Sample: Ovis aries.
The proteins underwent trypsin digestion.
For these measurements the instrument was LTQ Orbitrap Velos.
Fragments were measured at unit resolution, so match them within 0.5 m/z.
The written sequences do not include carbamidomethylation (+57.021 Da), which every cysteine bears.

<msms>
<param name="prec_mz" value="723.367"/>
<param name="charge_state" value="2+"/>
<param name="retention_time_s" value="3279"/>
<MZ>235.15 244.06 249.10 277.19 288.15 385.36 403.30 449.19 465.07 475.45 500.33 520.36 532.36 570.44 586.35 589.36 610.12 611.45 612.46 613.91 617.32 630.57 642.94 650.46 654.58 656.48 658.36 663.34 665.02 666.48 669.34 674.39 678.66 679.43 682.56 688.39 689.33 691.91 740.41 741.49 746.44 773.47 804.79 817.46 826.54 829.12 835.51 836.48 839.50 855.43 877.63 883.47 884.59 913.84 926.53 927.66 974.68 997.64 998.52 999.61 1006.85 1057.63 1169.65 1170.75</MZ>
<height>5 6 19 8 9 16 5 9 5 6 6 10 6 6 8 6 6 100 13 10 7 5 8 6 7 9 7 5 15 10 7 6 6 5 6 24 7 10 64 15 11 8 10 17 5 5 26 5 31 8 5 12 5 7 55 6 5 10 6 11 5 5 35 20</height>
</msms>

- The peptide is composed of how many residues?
  Residue count: 13.

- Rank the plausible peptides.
  YLGDASVEPEPLR
Chance of being right: 99%

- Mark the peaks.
  611.45 = y5, 740.41 = y6, 926.53 = y8, 1169.65 = y11, 839.50 = y7, 835.51 = b8, 688.39 = b7-H2O, 1170.75 = y11 isotope, 249.10 = a2, 817.46 = b8-H2O, 385.36 = y3, 741.49 = y6 isotope, 612.46 = y5 isotope, 997.64 = y9, 520.36 = b5, 288.15 = y2, 449.19 = b4, 277.19 = b2, 689.33 = b7-H2O isotope, 927.66 = y8 isotope, 998.52 = y9 isotope, 589.36 = b6-H2O, 836.48 = b8 isotope

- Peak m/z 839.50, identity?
  The signal at m/z 839.50 is annotated y7: the last 7 residues (VEPEPLR), charge 1+.

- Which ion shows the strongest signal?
  m/z 611.45 is y5: the last 5 residues (PEPLR), charge 1+.

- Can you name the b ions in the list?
  b2, b4, b5 and b8.